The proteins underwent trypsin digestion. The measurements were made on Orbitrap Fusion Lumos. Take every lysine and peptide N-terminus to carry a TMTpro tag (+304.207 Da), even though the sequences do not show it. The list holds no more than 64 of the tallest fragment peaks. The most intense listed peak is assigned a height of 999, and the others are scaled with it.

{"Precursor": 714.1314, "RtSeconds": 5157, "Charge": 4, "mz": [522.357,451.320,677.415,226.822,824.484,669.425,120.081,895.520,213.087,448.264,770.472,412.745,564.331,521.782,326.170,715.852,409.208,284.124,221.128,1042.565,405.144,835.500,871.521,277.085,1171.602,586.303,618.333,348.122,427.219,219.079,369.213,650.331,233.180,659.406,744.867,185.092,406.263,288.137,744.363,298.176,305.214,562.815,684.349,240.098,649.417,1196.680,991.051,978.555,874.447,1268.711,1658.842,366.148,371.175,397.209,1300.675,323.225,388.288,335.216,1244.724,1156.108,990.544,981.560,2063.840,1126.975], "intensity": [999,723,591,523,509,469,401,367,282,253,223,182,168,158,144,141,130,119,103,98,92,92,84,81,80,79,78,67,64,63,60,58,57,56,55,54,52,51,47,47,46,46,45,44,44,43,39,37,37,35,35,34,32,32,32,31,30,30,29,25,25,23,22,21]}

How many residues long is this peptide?
21 residues in total.

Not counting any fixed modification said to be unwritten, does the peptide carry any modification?
Yes, it bears oxidation on M7.

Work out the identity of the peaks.
mz,ion
120.081,imm(F)
185.092,int(PD-CO)
213.087,int(PD)
219.079,int(AM[+15.9949])
277.085,int(M[+15.9949]E)
284.124,int(APD)
288.137,int(MGV)
305.214,cleaved tag
326.170,int(PDL)
335.216,y3++
348.122,int(AM[+15.9949]E)
366.148,int(FAM[+15.9949])
397.209,int(APDL)
405.144,int(M[+15.9949]EQ)
406.263,b1+
427.219,int(PDLT)
451.320,y1+
522.357,y2+
564.331,b3+
649.417,a4+
659.406,b4-H2O+
669.425,y3+
677.415,b4+
770.472,y4+
824.484,b5+
871.521,y5+
895.520,b6+
978.555,b7-CH4SO+
1042.565,b7+
1171.602,b8+
1196.680,y8+

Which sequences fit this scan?
TGTLFAM[+15.9949]EQMGVAPDLTTFAK
Conf.: 99%

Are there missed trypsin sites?
No missed cleavages.

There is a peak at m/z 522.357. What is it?
Peak m/z 522.357 -> y2+: the last 2 residues (AK), charge 1+.

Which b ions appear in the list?
b1, b3, b4, b5, b6, b7 and b8.

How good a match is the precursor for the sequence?
From the calculated m/z, 714.1310, an error of +0.5 ppm follows.